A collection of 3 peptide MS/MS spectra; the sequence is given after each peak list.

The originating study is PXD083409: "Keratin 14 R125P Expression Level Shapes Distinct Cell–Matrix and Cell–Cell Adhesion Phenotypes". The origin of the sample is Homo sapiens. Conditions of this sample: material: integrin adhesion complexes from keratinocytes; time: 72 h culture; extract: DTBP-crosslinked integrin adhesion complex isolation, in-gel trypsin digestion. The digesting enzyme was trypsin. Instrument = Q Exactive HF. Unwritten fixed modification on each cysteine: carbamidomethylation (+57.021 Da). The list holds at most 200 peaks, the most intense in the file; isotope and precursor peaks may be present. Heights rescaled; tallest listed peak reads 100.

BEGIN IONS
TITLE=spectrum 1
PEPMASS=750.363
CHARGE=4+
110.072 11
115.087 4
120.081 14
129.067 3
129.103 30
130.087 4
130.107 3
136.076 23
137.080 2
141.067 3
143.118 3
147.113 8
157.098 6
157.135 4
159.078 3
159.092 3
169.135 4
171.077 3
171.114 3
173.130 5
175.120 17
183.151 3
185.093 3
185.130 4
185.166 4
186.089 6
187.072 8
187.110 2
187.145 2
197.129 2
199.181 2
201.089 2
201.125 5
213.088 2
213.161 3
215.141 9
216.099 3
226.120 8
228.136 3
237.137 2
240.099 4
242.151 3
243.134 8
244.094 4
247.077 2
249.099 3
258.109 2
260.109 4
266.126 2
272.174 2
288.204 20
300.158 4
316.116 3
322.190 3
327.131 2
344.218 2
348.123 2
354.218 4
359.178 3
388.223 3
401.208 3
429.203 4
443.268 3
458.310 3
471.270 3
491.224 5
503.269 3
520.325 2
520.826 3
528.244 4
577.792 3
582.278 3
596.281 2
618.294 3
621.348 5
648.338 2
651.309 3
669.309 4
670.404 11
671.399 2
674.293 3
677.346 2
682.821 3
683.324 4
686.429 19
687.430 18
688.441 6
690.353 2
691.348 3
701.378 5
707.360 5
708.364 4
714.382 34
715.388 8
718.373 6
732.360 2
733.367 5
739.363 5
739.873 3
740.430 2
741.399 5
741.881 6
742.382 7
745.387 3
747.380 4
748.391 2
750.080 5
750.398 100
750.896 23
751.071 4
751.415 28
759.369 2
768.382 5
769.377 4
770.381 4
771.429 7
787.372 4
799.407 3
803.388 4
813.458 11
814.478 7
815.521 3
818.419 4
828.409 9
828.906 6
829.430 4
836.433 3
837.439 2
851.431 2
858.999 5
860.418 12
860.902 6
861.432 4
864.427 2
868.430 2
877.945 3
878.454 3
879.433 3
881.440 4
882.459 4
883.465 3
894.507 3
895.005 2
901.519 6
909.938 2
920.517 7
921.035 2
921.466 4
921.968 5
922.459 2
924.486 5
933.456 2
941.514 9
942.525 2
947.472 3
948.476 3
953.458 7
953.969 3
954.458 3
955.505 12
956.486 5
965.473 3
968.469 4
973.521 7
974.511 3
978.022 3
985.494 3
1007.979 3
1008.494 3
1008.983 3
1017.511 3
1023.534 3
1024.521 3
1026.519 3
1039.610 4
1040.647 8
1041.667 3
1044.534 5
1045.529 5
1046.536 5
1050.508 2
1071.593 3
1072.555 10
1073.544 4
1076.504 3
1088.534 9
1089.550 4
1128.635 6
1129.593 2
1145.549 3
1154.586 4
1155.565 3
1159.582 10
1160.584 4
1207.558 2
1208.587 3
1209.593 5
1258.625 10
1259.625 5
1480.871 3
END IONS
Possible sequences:
1. QHELLSQEQSVNQLEDDGERM[+15.9949]VELR | 0.90
Species: Homo sapiens
Fragment assignments:
mz,ion
110.072,Imm-H
175.120,y1
249.099,b2-NH3
266.126,b2
288.204,y2
471.270,y8-CH4SO++
491.224,b4-NH3
503.269,y8++
582.278,b10-NH3++
618.294,y10++
621.348,b5
674.293,y11-NH3++
682.821,y11++
683.324,y11++ 13C
690.353,b6-H2O
691.348,b6-NH3
707.360,y12-CH4SO++
739.363,y12++
803.388,y13++
818.419,b7-H2O
828.409,y14-CH4SO++
828.906,y14-CH4SO++ 13C
836.433,b7
837.439,b7 13C
860.418,y14++
877.945,y15-CH4SO++
878.454,y15-CH4SO++ 13C
882.459,b15++
909.938,y15++
921.466,y16-CH4SO++
921.968,y16-CH4SO++ 13C
947.472,b8-H2O
948.476,b8-H2O 13C
953.458,y16++
965.473,b8
985.494,y17-CH4SO++
1008.494,y17-H2O++
1008.983,y17-NH3++
1017.511,y17++
1076.504,b9-NH3

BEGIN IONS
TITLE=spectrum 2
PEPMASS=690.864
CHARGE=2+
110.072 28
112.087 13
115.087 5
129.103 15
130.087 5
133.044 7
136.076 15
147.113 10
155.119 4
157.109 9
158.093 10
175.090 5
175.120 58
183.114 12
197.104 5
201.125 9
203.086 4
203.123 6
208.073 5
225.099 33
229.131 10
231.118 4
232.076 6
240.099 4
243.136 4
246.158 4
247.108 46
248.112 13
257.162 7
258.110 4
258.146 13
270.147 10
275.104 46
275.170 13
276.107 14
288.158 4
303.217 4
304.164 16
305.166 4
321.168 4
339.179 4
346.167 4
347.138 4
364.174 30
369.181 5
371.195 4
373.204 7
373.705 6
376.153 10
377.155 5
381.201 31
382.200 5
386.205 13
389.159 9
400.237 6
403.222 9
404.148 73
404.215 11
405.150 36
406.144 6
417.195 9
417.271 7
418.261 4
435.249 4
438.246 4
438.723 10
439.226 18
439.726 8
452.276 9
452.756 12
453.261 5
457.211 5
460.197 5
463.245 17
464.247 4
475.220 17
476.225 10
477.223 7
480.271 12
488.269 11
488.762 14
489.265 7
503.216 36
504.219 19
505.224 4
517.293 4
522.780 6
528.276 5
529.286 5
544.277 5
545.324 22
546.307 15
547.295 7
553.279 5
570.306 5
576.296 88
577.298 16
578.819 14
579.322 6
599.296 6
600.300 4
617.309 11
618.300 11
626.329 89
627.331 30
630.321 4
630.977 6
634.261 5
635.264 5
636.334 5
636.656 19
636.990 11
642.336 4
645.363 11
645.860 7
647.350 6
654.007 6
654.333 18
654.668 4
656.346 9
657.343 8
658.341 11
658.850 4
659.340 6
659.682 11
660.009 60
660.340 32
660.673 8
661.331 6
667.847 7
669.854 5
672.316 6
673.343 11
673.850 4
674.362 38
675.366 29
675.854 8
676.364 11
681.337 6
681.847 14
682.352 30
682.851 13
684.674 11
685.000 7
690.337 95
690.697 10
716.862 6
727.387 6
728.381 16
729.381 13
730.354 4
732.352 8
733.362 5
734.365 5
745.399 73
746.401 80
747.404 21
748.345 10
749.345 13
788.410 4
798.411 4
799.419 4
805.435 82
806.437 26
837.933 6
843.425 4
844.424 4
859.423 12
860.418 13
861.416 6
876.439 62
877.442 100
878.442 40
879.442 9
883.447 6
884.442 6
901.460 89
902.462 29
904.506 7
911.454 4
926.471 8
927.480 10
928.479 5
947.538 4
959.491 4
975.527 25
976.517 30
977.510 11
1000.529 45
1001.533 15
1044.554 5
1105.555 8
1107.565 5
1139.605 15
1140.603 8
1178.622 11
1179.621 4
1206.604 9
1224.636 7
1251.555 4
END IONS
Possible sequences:
1. SHRVPLDVACAR | 0.99
Species: Homo sapiens
Fragment assignments:
mz,ion
110.072,Imm-H
112.087,Imm-R-NH3
133.044,Imm-C(cam)
157.109,y1-H2O
158.093,y1-NH3
175.120,y1
197.104,a2
225.099,b2
229.131,y2-NH3
246.158,y2
346.167,y6++
364.174,b3-NH3
381.201,b3
389.159,y3-NH3
403.222,b7++
452.276,a4
452.756,b8++
453.261,b8++ 13C
460.197,y4-NH3
463.245,b4-NH3
464.247,b4-NH3 13C
480.271,b4
570.306,y10-NH3++
576.296,y5
577.298,y5 13C
578.819,y10++
579.322,y10++ 13C
647.350,y11++
682.352,p-NH3++
682.851,p-NH3++ 13C
788.410,b7-NH3
805.435,b7
806.437,b7 13C
883.447,y8-H2O
901.460,y8
902.462,y8 13C
904.506,b8
1000.529,y9
1001.533,y9 13C
1139.605,y10-NH3
1140.603,y10-NH3 13C
1178.622,a11
1179.621,a11 13C
1206.604,b11

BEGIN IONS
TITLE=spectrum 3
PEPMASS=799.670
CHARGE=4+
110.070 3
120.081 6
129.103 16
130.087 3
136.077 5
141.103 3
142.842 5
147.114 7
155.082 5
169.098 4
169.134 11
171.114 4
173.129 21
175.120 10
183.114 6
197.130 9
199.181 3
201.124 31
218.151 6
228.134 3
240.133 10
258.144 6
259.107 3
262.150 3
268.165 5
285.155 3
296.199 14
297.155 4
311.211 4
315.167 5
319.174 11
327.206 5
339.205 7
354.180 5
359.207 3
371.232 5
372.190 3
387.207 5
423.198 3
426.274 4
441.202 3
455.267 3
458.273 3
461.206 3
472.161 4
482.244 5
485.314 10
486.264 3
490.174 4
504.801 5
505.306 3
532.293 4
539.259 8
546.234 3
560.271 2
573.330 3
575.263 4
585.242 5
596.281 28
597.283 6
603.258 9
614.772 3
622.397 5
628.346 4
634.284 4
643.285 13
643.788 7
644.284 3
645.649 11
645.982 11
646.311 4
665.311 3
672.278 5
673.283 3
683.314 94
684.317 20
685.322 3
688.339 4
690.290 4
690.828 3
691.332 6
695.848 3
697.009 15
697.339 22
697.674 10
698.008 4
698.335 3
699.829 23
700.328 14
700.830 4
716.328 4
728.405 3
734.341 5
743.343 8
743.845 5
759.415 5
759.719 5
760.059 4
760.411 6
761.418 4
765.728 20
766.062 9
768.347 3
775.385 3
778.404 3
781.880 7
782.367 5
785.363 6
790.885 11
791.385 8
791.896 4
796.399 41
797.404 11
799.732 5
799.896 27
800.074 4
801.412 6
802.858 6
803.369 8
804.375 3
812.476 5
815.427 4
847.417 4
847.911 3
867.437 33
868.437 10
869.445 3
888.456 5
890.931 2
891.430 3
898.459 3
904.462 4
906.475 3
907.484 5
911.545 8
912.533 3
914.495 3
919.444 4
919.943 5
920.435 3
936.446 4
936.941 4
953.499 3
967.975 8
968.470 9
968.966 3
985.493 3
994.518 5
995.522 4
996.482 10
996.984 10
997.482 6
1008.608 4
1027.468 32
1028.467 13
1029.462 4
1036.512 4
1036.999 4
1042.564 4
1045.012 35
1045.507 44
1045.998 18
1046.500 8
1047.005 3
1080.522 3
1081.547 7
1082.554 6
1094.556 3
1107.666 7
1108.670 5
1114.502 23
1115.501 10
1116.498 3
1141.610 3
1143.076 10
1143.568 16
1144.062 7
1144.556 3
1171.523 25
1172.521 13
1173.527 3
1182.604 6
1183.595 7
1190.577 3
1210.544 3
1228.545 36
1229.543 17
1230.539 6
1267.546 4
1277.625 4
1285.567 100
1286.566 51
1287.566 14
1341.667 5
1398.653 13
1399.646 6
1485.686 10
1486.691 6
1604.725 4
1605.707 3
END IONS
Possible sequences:
1. VPAAFPTKVPVPGPGSGGNGPEREGPEEPGLAK | 0.90
Species: Homo sapiens
Fragment assignments:
mz,ion
120.081,Imm-F
129.103,y1-H2O
130.087,y1-NH3
147.114,y1
169.134,a2
197.130,b2
201.124,y2-NH3
218.151,y2
259.107,int(GSGG)
268.165,b3
296.199,int(VPV)
311.211,a4
327.206,int(PTK)
339.205,b4
371.232,y4-NH3
387.207,int(PAAF)
426.274,int(PTKV)
485.314,y5
504.801,b10++
505.306,b10++ 13C
622.397,int(PTKVPV)
645.649,y20+++
645.982,y20+++ 13C
695.848,y13-H2O++
697.009,y22+++
697.339,y22+++ 13C
697.674,y22+++ 13C2
698.008,y22+++ 13C3
781.880,y15-NH3++
812.476,b8
847.417,y17++
847.911,y17++ 13C
890.931,y18++
891.430,y18++ 13C
904.462,b28+++
911.545,b9
919.444,y19++
919.943,y19++ 13C
967.975,y20++
968.470,y20++ 13C
968.966,y20++ 13C2
996.482,y21++
996.984,y21++ 13C
997.482,y21++ 13C2
1008.608,b10
1036.512,y22-NH3++
1045.012,y22++
1045.507,y22++ 13C
1094.556,y23++
1107.666,b11
1108.670,b11 13C
1141.610,b24-NH3++
1143.076,y24++
1143.568,y24++ 13C
1144.062,y24++ 13C2
1144.556,y24++ 13C3
1182.604,y11
1183.595,y25-H2O++